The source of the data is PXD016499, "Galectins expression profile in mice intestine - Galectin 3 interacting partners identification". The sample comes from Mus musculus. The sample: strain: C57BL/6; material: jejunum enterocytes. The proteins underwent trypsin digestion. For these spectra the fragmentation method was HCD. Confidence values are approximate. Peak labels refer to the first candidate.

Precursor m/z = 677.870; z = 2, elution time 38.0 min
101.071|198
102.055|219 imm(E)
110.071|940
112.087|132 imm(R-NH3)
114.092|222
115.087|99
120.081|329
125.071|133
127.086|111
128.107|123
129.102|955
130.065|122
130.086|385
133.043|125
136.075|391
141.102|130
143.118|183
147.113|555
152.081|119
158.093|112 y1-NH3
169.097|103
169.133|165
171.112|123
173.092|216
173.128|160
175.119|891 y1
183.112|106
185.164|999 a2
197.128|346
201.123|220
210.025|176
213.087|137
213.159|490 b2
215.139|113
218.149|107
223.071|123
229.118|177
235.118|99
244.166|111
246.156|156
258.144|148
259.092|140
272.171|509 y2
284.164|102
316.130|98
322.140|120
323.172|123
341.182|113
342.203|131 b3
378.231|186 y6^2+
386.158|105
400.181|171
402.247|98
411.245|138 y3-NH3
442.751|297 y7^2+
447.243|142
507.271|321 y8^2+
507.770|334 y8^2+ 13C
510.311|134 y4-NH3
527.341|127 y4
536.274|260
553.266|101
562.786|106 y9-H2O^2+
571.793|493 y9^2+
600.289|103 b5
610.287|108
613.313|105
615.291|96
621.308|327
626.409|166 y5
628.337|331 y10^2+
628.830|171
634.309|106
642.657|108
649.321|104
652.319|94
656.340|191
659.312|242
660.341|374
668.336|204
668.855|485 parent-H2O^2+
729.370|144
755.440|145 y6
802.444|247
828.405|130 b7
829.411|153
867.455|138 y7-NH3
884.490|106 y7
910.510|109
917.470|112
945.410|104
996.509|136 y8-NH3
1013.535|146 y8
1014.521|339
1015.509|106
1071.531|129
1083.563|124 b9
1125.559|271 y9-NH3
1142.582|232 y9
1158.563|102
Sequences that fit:
* VIEEEEVVRPR, probability 99%
Elemental formula: C58H99N17O20 | Calculated mass: 1353.7252 Da | Bond coverage: 9 of 10 | Protein's organism: Mus musculus